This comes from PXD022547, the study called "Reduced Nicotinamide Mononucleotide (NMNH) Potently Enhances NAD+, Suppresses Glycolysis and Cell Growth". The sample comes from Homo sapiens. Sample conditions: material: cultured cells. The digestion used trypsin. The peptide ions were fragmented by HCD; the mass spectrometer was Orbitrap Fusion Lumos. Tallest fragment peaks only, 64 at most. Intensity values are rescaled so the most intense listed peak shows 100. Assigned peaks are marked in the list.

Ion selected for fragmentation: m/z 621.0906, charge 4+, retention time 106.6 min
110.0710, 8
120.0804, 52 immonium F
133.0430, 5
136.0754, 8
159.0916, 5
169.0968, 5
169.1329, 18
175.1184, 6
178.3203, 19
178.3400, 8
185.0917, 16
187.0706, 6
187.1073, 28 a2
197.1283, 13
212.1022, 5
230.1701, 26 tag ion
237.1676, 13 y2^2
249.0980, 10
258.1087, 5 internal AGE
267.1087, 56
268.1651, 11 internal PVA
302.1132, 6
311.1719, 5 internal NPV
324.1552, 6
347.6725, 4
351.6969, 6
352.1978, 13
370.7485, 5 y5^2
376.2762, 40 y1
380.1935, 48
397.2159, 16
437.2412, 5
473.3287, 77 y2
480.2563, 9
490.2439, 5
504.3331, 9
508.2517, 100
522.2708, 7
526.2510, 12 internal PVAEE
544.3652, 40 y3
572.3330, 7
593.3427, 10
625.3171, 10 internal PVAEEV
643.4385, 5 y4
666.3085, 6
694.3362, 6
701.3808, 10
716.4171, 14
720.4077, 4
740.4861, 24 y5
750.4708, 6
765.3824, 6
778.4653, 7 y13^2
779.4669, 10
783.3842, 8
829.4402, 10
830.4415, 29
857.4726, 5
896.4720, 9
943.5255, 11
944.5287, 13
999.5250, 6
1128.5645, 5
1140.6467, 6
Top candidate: DVPVAEEVSALFAGELNPVAPK(tmt), probability 90%
Theoretical neutral mass: 2480.3365 Da; Mass error: -1.3 ppm; Bond coverage: 6 of 21; Protein: AP-3 complex subunit delta-1 (AP3D1, O14617); Species: Homo sapiens; Order not shown by the fragments: D1-S9, A10-N17